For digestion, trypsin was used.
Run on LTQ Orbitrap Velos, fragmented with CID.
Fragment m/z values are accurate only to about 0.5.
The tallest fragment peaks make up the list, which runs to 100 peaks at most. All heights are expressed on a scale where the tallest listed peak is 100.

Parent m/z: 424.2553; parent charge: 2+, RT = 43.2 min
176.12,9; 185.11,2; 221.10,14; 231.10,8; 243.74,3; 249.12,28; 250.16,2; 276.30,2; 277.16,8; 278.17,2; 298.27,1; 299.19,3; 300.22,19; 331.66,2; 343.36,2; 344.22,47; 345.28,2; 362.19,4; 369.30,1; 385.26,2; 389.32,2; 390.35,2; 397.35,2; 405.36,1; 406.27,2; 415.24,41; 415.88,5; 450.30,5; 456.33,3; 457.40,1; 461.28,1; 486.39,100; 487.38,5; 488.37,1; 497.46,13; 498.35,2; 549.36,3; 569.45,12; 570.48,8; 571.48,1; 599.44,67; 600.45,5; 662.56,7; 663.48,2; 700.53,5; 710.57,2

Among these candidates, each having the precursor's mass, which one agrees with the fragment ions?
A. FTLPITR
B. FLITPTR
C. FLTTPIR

Pick A, FTLPITR. b and y ions with a match: 9 for A, 2 for B and 5 for C.

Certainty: firm
Fragment annotation: a_2+ at 221.10; b_2-H2O+ at 231.10; y_4++ at 243.74; b_2+ at 249.12; y_5++ at 300.22; b_3-H2O+ at 344.22; b_3+ at 362.19; y_3+ at 389.32; precursor-H2O++ at 415.24; y_4+ at 486.39; y_4+ isotope at 487.38; y_5+ at 599.44; y_5+ isotope at 600.45; y_6+ at 700.53